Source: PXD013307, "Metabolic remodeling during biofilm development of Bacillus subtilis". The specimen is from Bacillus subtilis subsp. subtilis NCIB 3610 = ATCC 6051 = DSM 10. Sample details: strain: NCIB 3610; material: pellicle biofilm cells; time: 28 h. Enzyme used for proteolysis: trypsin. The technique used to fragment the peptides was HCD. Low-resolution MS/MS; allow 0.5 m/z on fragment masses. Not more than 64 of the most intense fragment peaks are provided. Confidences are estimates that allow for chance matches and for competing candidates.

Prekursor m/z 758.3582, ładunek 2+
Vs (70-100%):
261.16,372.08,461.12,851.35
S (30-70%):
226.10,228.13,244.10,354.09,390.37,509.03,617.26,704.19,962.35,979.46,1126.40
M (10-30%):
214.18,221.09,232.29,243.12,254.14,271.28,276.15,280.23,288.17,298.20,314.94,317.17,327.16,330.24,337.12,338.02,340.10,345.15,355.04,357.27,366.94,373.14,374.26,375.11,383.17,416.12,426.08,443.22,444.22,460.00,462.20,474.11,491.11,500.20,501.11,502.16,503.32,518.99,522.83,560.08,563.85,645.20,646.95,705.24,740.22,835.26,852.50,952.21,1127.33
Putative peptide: SGSGTFQFSGVAENK (99%)
Theoretical neutral mass: 1514.7001 Da; Mass error: +1.1 ppm; Matched intensity: 47%; Cleavages seen: 8 of 14; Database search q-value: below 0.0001; Measured neutral mass: 1514.702 Da; Residues whose order the peaks leave open: S1-T5, A12-E13, N14-K15
Assigned peaks:
  261.16 y2
  461.12 y4
  560.08 y5
  617.26 y6
  704.19 y7
  851.35 y8
  979.46 y9
  1126.40 y10
  563.85 y10^2
  243.12 y2-H2O
  443.22 y4-H2O
  444.22 y4-NH3
  372.08 b5-H2O
  390.37 y3 or b5
  373.14 b5-H2O iso1
  462.20 y4 iso1
  705.24 y7 iso1
  852.50 y8 iso1
  1127.33 y10 iso1